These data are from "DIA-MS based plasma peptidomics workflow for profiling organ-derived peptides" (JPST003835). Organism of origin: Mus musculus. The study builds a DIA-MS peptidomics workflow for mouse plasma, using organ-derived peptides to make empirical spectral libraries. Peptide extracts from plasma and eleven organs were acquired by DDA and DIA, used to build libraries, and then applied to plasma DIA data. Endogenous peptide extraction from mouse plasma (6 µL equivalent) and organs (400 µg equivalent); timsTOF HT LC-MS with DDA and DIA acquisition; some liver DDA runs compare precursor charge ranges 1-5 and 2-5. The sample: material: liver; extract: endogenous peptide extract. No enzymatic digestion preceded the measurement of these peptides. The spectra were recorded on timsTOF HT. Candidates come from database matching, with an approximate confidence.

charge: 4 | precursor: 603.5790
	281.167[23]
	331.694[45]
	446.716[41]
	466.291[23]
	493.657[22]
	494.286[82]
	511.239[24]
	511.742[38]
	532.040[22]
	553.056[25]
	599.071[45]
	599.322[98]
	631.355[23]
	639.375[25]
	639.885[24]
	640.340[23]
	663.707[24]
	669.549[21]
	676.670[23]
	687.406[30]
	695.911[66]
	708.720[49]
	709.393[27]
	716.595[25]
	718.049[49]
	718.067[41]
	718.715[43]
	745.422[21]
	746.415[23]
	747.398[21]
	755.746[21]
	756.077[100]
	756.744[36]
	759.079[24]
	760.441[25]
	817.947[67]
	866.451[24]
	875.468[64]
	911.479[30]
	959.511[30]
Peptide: HRLSPADDELYQRTRISLLQ 90%
Modifications: none
Chemical formula: C104H171N33O33
Monoisotopic mass: 2410.2717 Da
Mass error: +6.3 ppm
Bonds covered: 8 of 19
Protein match: NADH dehydrogenase [ubiquinone] 1 alpha subcomplex assembly factor 3 (Ndufaf3, Q9JKL4)
Fragment annotation:
331.694: b6^2
446.716: b8^2
466.291: a4
494.286: b4
511.239: b9^2
599.071: precursor-18^4
599.322: precursor-17^4
639.375: y10^2
687.406: y11-17^2
695.911: y11^2
718.049: b18^3
755.746: b19^3
760.441: y12^2
817.947: y13^2
866.451: y14-18^2
875.468: y14^2
959.511: y16^2